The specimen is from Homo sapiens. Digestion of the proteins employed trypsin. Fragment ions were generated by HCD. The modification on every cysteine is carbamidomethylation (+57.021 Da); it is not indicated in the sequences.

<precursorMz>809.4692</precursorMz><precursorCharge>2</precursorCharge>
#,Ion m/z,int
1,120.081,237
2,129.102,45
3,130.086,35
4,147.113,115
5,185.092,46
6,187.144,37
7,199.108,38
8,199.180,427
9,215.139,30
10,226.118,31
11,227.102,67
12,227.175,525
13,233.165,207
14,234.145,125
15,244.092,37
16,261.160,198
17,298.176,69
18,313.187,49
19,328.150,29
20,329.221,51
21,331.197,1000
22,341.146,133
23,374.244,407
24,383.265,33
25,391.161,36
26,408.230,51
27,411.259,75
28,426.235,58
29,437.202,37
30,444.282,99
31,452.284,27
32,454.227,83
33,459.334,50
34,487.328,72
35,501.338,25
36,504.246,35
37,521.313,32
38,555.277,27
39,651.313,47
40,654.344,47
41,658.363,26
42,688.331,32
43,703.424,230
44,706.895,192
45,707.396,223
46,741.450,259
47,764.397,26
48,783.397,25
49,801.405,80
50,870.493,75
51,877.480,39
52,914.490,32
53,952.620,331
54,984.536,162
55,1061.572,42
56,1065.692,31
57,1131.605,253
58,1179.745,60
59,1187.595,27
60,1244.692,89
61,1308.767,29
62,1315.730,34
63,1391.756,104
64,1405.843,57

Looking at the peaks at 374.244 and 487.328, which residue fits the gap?
Subtraction gives 113.084, which matches the residue mass of leucine or isoleucine (L/I) (113.084).

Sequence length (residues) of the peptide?
Its length is 14 residues.

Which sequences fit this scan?
LIFLFNEPSLIPSK
Match confidence: almost certain, 99%

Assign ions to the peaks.
147.11 -> y(1), 234.15 -> y(2), 331.20 -> y(3), 444.28 -> y(4), 741.45 -> y(7), 870.49 -> y(8), 984.54 -> y(9), 1131.61 -> y(10), 1244.69 -> y(11), 1391.76 -> y(12), 227.18 -> b(2), 374.24 -> b(3), 487.33 -> b(4), 877.48 -> b(7), 1061.57 -> b(9), 129.10 -> y(1)-H2O, 130.09 -> y(1)-NH3, 313.19 -> y(3)-H2O, 199.18 -> a(2), 459.33 -> a(4), 185.09 -> int(PS), 199.11 -> int(EP-CO), 227.10 -> int(EP), 233.17 -> int(IF-CO), 244.09 -> int(NE), 261.16 -> int(IF), 298.18 -> int(PSL), 341.15 -> int(NEP), 391.16 -> int(FNE), 408.23 -> int(FLF), 411.26 -> int(PSLI), 504.25 -> int(LFNE), 521.31 -> int(IFLF), 120.08 -> immonium F

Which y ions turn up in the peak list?
y1, y2, y3, y4, y7, y8, y9, y10, y11 and y12.